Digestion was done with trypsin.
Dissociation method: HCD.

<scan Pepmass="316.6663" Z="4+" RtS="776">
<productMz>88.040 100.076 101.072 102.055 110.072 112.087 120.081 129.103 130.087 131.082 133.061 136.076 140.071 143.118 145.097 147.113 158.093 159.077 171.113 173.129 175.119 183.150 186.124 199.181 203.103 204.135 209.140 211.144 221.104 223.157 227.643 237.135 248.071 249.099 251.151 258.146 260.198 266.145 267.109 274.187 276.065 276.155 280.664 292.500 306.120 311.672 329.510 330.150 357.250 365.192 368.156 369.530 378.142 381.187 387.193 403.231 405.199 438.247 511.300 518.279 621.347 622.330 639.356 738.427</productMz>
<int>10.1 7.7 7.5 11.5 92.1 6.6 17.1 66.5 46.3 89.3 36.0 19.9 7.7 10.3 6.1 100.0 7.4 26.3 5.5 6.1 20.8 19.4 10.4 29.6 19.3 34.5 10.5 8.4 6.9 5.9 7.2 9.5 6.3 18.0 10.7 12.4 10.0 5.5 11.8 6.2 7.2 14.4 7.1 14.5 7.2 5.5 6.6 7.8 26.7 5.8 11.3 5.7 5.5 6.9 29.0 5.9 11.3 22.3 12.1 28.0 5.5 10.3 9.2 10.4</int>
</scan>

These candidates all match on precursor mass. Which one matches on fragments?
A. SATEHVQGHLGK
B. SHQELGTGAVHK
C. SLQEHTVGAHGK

Choose A, SATEHVQGHLGK.

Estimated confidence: 99%
Peaks accounted for: 147.113 y1; 110.072 immonium H; 131.082 a2; 129.103 y1-H2O; 130.087 y1-NH3; 204.135 y2; 159.077 b2; 438.247 y8 2+; 249.099 int(EH-H2O); 292.500 y8 3+; 511.300 y5; 267.109 int(EH); 102.055 immonium E; 368.156 int(TEH); 251.151 int(HL); 209.140 int(HV-CO); 738.427 y7; 186.124 y2-H2O; 622.330 y6-NH3; 143.118 int(LG-CO); 237.135 int(HV); 639.356 y6; 101.072 immonium Q; 227.643 y4 2+; 223.157 int(HL-CO); 365.192 int(HVQ); 171.113 int(LG); 311.672 y6-NH3 2+